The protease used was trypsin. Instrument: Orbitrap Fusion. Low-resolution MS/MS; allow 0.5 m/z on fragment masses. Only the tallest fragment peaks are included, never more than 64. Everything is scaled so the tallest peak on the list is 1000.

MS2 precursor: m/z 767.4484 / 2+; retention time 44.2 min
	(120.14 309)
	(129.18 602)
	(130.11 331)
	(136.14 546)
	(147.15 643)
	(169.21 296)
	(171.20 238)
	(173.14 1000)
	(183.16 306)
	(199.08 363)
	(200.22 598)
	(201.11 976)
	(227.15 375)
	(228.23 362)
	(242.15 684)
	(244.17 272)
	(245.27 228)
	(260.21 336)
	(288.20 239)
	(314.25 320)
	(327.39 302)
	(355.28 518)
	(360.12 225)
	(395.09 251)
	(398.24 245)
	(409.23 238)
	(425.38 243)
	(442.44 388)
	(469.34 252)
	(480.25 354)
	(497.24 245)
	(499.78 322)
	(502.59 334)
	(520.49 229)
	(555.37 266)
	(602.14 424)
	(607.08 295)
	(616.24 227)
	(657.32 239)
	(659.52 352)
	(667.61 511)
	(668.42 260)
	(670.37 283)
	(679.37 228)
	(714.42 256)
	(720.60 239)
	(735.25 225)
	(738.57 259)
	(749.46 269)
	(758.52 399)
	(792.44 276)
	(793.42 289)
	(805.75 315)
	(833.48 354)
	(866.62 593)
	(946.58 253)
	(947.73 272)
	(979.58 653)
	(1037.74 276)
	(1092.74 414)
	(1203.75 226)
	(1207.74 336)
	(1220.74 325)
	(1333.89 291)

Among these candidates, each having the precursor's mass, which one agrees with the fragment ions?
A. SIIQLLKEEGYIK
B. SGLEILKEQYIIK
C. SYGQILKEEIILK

A
Matches among the b and y ions: 15 for A, 4 for B and 2 for C.

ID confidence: 99%
Interpreted peaks: 129.18 = y1-H2O, 136.14 = imm Y, 147.15 = y1, 173.14 = a2, 183.16 = b2-H2O, 201.11 = b2, 242.15 = y2-H2O, 260.21 = y2, 314.25 = b3, 425.38 = b4-NH3, 442.44 = b4, 480.25 = y4, 555.37 = b5, 667.61 = y11++, 738.57 = y6, 758.52 = p-H2O++, 866.62 = y7, 979.58 = y8, 1037.74 = b9-NH3, 1092.74 = y9, 1203.75 = y10-NH3, 1220.74 = y10, 1333.89 = y11